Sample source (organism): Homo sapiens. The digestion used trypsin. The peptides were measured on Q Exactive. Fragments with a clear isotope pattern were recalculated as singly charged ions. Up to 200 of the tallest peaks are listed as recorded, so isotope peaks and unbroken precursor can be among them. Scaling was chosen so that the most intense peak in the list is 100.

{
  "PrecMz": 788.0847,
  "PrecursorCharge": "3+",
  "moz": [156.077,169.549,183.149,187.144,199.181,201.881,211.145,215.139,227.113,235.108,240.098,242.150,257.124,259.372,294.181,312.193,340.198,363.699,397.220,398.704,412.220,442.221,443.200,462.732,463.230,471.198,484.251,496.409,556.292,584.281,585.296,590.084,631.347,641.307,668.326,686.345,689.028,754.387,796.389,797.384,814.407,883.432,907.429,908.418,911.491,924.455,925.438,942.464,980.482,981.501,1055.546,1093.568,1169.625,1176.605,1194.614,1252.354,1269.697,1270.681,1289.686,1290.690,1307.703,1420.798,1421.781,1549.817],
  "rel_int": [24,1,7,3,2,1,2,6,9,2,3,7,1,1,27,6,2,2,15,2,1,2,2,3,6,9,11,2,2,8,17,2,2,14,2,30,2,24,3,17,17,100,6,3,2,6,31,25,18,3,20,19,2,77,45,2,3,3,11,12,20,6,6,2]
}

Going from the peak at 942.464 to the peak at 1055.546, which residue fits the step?
Here the gap is 113.082, a match for leucine or isoleucine (L/I) with its residue mass of 113.084.

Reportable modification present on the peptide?
No.

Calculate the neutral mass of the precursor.
2361.232 Da, where the mass equals 3 times (m/z − 1.00728).

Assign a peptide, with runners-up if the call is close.
DFAHLGLEPITLLQQTTSGLAH (confidence 0.99)

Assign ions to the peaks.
{"883.432": "b8", "1176.605": "b11-H2O", "1194.614": "b11", "925.438": "y9-NH3", "686.345": "y7", "294.181": "internal-PIT-H2O", "942.464": "y9", "156.077": "y1", "754.387": "b7", "1307.703": "b12", "1055.546": "y10", "1093.568": "b10", "980.482": "b9", "814.407": "y8", "797.384": "y8-NH3", "585.296": "y6", "397.220": "y4", "641.307": "b6", "1290.690": "b12-H2O iso1", "1289.686": "b12-H2O", "484.251": "y5", "471.198": "b4", "227.113": "y2", "584.281": "b5", "242.150": "internal-LQ", "183.149": "internal-PI-CO", "924.455": "y9-H2O", "215.139": "internal-IT", "312.193": "internal-PIT", "796.389": "y8-H2O", "187.144": "internal-IT-CO", "462.732": "y9-H2O(2+)", "443.200": "a4", "398.704": "y8-H2O(2+)", "556.292": "a5", "211.145": "internal-PI", "442.221": "b8(2+)", "340.198": "y3", "235.108": "a2", "257.124": "internal-QQ"}